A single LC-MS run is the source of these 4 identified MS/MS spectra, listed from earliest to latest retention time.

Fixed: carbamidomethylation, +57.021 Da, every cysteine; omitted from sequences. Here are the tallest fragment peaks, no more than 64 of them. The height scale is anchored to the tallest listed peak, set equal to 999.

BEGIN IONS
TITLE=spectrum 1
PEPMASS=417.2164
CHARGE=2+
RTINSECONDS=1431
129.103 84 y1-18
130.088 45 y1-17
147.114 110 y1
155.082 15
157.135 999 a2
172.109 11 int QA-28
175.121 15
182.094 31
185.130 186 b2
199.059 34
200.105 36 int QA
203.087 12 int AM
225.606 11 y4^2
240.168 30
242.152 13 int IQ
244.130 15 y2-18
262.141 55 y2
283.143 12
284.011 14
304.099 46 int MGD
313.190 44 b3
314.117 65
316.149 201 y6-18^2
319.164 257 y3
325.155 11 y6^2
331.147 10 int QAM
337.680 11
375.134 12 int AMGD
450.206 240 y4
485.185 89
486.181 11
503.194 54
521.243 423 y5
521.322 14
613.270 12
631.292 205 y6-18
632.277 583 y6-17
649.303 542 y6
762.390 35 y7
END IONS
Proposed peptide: AIQAMGDK
Assignment confidence: firm, 99%
Mods: none
Chemical formula: C34H60N10O12S
Error: +8.3 ppm
Source protein: Propionyl-CoA carboxylase alpha chain, mitochondrial (PCCA, P05165)
Taxon: Homo sapiens
Order not shown by the fragments: none

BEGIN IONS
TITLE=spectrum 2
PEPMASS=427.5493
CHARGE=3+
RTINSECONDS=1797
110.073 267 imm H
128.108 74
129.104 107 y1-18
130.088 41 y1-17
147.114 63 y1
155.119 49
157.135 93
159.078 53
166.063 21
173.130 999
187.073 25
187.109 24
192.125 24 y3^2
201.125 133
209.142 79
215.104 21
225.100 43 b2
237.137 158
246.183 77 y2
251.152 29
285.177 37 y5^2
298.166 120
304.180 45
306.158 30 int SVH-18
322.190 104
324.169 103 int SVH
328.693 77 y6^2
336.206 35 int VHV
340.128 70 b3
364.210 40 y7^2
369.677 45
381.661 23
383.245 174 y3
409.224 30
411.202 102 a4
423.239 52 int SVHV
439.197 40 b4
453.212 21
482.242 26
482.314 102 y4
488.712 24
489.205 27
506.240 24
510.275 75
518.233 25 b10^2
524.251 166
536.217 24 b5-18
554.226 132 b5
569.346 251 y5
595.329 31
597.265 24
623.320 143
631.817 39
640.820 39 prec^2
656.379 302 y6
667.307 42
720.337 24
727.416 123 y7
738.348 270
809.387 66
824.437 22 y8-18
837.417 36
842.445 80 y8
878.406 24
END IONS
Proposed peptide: HSDVDASSVHVK
Assignment confidence: firm, 99%
Mods: none
Chemical formula: C53H85N17O20
Error: +8.1 ppm
Source protein: Propionyl-CoA carboxylase alpha chain, mitochondrial (PCCA, P05165)
Taxon: Homo sapiens
Order not shown by the fragments: H1-S2

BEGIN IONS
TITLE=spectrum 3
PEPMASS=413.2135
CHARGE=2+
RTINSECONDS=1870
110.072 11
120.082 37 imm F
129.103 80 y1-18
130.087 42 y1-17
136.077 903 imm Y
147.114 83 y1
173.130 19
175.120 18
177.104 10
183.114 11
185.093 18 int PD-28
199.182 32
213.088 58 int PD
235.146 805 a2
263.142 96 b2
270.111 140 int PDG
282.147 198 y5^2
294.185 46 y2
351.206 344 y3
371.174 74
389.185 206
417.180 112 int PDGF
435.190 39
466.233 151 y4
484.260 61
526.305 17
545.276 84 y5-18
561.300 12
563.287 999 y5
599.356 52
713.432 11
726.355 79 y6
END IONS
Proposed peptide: VYPDGFK
Assignment confidence: firm, 99%
Mods: none
Chemical formula: C40H56N8O11
Error: +6.8 ppm
Source protein: Propionyl-CoA carboxylase alpha chain, mitochondrial (PCCA, P05165)
Taxon: Homo sapiens
Order not shown by the fragments: none

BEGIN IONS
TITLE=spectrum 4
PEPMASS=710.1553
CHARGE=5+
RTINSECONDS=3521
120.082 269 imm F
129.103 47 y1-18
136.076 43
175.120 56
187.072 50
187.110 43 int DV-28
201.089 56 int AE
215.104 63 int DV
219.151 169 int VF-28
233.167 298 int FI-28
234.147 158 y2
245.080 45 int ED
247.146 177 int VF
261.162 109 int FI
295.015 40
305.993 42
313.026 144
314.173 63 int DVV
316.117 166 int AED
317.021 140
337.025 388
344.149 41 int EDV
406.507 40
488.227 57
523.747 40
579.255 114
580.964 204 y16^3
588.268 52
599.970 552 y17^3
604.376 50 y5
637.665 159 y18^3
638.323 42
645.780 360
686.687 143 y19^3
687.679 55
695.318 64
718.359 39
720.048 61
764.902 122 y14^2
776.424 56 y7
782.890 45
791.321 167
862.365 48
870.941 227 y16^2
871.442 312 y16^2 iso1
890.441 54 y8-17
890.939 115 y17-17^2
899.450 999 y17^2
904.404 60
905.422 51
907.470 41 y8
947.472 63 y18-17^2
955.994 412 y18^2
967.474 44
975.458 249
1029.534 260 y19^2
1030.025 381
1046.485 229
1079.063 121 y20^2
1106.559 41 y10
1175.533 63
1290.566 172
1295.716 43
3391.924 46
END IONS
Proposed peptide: KEFARCLAAEDVVFIGPDTHAIQAMGDKIESK
Assignment confidence: good, 90%
Mods: only the fixed ones
Chemical formula: C155H248N42O49S2
Error: -6.9 ppm
Source protein: Propionyl-CoA carboxylase alpha chain, mitochondrial (PCCA, P05165)
Taxon: Homo sapiens
Order not shown by the fragments: K1-V12, P17-D18, T19-I22, Q23-A24, G26-D27, K28-E30, S31-K32

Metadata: The sample originates from Homo sapiens. Precursors were fragmented using HCD.